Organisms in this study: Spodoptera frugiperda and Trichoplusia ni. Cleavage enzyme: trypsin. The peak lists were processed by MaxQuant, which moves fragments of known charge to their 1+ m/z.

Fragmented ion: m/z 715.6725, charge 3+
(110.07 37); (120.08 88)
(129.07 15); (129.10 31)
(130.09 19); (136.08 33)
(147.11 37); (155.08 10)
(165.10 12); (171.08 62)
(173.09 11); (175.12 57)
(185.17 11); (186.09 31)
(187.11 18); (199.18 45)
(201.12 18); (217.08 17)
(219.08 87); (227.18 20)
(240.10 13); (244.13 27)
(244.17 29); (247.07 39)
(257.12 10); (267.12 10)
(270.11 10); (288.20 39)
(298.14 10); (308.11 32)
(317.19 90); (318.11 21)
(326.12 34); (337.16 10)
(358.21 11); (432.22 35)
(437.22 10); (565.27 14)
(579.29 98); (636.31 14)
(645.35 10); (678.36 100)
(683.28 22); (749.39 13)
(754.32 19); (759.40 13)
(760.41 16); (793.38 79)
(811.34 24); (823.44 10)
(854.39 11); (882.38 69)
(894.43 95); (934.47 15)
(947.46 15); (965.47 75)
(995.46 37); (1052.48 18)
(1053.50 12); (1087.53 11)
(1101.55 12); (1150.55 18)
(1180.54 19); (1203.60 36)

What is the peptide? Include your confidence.
1. DMADLHAGALGQATDVFDAAR, almost certain, 99%

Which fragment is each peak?
y6 678.36, y5 579.29, y8 894.43, y3 317.19, imm F 120.08, a2 219.08, y7 793.38, y9 965.47, b9 882.38, y1 175.12, b2 247.07, imm H 110.07, b10 995.46, y4 432.22, internal-GQ 186.09, b8 811.34, b6 683.28, b3 318.11, b12 1180.54, b7 754.32, b11 1052.48, y11 1150.55, internal-TD 217.08, internal-AG 129.07, y9-H2O 947.46, b11 13C 1053.50, a9 854.39, internal-AT 173.09, internal-HAGA 337.16, internal-GQA 257.12, internal-AT-H2O 155.08, internal-ADLH 437.22

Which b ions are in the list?
b2, b3, b6, b7, b8, b9, b10, b11 and b12.

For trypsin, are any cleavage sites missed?
Zero.

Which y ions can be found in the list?
y1, y3, y4, y5, y6, y7, y8, y9 and y11.